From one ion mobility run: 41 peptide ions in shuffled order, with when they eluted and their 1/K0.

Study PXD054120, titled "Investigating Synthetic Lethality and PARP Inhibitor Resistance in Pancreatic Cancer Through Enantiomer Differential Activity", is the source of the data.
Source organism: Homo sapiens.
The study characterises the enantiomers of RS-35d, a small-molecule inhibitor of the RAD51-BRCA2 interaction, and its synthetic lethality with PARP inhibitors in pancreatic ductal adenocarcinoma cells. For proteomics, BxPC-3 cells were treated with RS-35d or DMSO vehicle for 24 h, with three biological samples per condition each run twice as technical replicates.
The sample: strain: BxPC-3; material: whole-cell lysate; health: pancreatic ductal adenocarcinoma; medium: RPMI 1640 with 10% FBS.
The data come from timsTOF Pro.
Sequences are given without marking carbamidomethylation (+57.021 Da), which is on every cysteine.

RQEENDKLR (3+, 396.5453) RT 7.1 min; 1/K0 = 0.739
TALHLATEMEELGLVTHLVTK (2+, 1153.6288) RT 49.2 min; 1/K0 = 1.368
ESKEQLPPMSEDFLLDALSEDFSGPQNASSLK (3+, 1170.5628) RT 57.8 min; 1/K0 = 1.123
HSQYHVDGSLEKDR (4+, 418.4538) RT 13.9 min; 1/K0 = 0.791
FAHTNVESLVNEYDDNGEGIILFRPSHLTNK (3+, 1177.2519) RT 43.5 min; 1/K0 = 1.120
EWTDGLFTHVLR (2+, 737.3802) RT 43.2 min; 1/K0 = 1.045
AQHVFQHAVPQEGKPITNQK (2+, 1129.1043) RT 17.8 min; 1/K0 = 1.215
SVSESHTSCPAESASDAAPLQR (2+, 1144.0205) RT 20.7 min; 1/K0 = 1.198
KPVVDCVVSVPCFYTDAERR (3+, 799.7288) RT 35.8 min; 1/K0 = 1.038
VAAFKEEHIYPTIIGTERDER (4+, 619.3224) RT 29.9 min; 1/K0 = 0.920
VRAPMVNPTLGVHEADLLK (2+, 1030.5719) RT 35.1 min; 1/K0 = 1.213
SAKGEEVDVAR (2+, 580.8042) RT 12.9 min; 1/K0 = 0.891
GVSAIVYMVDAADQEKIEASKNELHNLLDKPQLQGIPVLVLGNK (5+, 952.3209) RT 55.4 min; 1/K0 = 1.136
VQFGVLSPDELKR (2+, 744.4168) RT 34.9 min; 1/K0 = 1.032
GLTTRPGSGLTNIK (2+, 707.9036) RT 22.6 min; 1/K0 = 1.016
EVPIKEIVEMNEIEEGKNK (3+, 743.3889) RT 35.3 min; 1/K0 = 0.997
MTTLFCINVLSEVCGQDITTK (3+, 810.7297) RT 58.8 min; 1/K0 = 0.998
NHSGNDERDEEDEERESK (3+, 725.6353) RT 7.4 min; 1/K0 = 0.898
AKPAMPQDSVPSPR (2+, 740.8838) RT 20.5 min; 1/K0 = 0.981
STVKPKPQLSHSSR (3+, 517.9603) RT 7.4 min; 1/K0 = 0.880
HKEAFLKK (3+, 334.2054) RT 7.1 min; 1/K0 = 0.676
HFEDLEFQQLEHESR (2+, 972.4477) RT 31.6 min; 1/K0 = 1.185
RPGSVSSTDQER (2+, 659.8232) RT 7.5 min; 1/K0 = 0.934
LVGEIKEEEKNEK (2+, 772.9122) RT 14.7 min; 1/K0 = 1.067
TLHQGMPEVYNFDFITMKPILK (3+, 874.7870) RT 47.6 min; 1/K0 = 1.068
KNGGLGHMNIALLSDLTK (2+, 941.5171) RT 39.3 min; 1/K0 = 1.176
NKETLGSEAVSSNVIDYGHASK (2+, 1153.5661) RT 26.1 min; 1/K0 = 1.231
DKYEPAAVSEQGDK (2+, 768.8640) RT 17.3 min; 1/K0 = 1.005
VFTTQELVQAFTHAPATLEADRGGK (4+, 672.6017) RT 47.9 min; 1/K0 = 0.929
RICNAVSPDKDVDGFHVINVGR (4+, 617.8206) RT 30.2 min; 1/K0 = 0.894
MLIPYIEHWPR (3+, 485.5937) RT 42.5 min; 1/K0 = 0.827
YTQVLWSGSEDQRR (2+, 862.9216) RT 25.0 min; 1/K0 = 1.143
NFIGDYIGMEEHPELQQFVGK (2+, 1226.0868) RT 47.3 min; 1/K0 = 1.330
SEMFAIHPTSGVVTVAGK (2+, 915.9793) RT 34.5 min; 1/K0 = 1.156
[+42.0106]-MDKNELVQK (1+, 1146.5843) RT 22.5 min; 1/K0 = 1.188
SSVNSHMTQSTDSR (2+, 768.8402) RT 11.9 min; 1/K0 = 1.037
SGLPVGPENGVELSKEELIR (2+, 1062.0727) RT 38.0 min; 1/K0 = 1.196
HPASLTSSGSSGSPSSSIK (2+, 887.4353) RT 16.5 min; 1/K0 = 1.093
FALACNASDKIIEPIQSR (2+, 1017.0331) RT 35.4 min; 1/K0 = 1.197
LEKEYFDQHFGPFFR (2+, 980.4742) RT 38.6 min; 1/K0 = 1.186
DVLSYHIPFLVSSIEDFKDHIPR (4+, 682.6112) RT 54.3 min; 1/K0 = 0.945